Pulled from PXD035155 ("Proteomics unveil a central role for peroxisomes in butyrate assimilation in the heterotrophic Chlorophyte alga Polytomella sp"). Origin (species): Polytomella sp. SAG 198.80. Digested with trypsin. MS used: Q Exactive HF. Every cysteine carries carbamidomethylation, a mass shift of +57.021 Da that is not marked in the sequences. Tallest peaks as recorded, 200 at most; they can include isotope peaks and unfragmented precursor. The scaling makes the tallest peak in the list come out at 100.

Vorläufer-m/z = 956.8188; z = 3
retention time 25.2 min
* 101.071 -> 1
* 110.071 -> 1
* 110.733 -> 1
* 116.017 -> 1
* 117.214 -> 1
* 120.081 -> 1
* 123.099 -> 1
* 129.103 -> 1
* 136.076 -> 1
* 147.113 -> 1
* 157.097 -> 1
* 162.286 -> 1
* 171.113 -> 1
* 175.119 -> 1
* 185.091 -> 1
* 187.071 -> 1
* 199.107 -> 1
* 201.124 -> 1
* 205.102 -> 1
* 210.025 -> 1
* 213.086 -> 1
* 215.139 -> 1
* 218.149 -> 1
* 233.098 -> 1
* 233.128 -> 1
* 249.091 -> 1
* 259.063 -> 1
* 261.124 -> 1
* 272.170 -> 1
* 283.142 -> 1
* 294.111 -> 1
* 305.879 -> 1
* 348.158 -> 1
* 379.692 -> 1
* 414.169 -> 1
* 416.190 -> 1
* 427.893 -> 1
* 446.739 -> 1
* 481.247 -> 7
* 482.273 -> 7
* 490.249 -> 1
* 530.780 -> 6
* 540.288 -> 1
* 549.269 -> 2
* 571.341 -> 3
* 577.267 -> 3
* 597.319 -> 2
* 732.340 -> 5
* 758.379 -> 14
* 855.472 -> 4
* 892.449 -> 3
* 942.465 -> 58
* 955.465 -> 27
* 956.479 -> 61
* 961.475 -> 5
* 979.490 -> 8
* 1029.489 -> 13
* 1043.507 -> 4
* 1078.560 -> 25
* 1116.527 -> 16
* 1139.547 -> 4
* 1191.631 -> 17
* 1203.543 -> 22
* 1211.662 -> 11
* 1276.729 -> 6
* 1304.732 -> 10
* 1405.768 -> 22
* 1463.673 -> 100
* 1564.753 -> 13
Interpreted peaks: 175.119 is y1 | 272.170 is y2 | 758.379 is y7 | 379.692 is y7²⁺ | 942.465 is y9 | 1029.489 is y10 | 1116.527 is y11 | 1203.543 is y12 | 1463.673 is y14 | 732.340 is y14²⁺ | 1564.753 is y15 | 482.273 is b4 | 892.449 is b8 | 446.739 is b8²⁺ | 979.490 is b9 | 490.249 is b9²⁺ | 1078.560 is b10 | 1191.631 is b11 | 1304.732 is b12 | 1405.768 is b13 | 233.128 is b4-NH3²⁺ | 961.475 is b9-H2O | 481.247 is b9-H2O²⁺ | 530.780 is b10-H2O²⁺ | 1139.547 is b22-NH3²⁺ | 1276.729 is a12 | 157.097 is internal SP-CO | 171.113 is internal TP-CO | 185.091 is internal SP | 199.107 is internal TP | 213.086 is internal PD | 215.139 is internal LT | 261.124 is internal PY | 101.071 is Imm-Q | 136.076 is Imm-Y
Hits: {"LRPDPNAQSVILTPYSSSPSPSSSQPR": "90%"}
Molecular formula: C123H198N36O43
Monoisotopic mass: 2867.4413 Da
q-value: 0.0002
Precursor neutral mass: 2867.435 Da